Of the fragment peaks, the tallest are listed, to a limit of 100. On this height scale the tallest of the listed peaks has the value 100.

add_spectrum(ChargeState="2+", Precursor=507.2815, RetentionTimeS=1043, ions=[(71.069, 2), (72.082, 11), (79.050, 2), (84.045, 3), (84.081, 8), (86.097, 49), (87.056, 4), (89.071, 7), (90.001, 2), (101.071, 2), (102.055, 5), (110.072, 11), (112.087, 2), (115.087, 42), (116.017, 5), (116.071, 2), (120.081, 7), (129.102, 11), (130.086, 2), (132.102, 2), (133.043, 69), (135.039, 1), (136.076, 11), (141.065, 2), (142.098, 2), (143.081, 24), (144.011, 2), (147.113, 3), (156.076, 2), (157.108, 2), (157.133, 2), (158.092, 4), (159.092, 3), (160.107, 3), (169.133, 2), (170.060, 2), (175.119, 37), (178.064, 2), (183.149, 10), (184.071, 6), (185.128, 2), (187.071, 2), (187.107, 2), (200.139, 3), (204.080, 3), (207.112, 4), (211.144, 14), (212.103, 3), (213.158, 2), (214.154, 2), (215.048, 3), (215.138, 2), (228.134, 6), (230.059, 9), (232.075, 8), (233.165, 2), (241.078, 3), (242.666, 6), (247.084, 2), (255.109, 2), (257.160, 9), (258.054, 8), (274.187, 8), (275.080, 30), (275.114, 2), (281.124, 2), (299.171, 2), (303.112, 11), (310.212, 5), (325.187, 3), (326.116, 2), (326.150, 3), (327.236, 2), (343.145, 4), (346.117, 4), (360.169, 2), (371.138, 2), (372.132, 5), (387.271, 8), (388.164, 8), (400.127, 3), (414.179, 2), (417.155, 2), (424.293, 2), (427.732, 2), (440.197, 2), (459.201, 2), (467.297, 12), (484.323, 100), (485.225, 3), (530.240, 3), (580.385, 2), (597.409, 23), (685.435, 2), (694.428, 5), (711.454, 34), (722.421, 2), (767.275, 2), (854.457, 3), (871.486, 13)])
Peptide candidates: {"AAC(cam)NLPIVR": 0.99}
PTMs: carbamidomethylation on C3 | Calculated monoisotopic mass: 1012.5488 Da | Precursor mass error: -0.3 ppm | Explained intensity: 75% | Cleavages seen: 7 of 8 | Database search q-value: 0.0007 | Protein match: Protein AMBP (AMBP, P02760) | Position in protein: 285-293 | Species: Homo sapiens | Specificity: one end was not made by the enzyme
Marked peaks:
72.082 → Imm-V
86.097 → Imm-L/I
87.056 → Imm-N
112.087 → Imm-R-NH3
115.087 → a(2)
133.043 → Imm-C(cam)
143.081 → b(2)
157.108 → y(1)-H2O
158.092 → y(1)-NH3
175.119 → y(1)
183.149 → LP-CO internal
200.139 → NL-CO internal
204.080 → AC(cam)-CO internal
211.144 → LP internal
213.158 → IV internal
228.134 → NL internal
232.075 → AC(cam) internal
242.666 → y(4)++
247.084 → C(cam)N-CO internal
257.160 → y(2)-NH3
274.187 → y(2)
275.080 → C(cam)N internal
275.114 → a(3)
303.112 → b(3)
310.212 → PIV internal
325.187 → NLP internal
346.117 → AC(cam)N internal
387.271 → y(3)
388.164 → C(cam)NL internal
400.127 → b(4)-NH3
417.155 → b(4)
427.732 → y(7)-NH3++
459.201 → AC(cam)NL internal
467.297 → y(4)-NH3
484.323 → y(4)
530.240 → b(5)
580.385 → y(5)-NH3
597.409 → y(5)
694.428 → y(6)-NH3
711.454 → y(6)
854.457 → y(7)-NH3
871.486 → y(7)

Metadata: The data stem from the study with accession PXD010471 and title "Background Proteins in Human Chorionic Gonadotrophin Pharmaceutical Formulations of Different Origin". Taxonomy: Homo sapiens. For digestion, trypsin was used. Tandem mass spectra were obtained on Q Exactive by means of HCD fragmentation.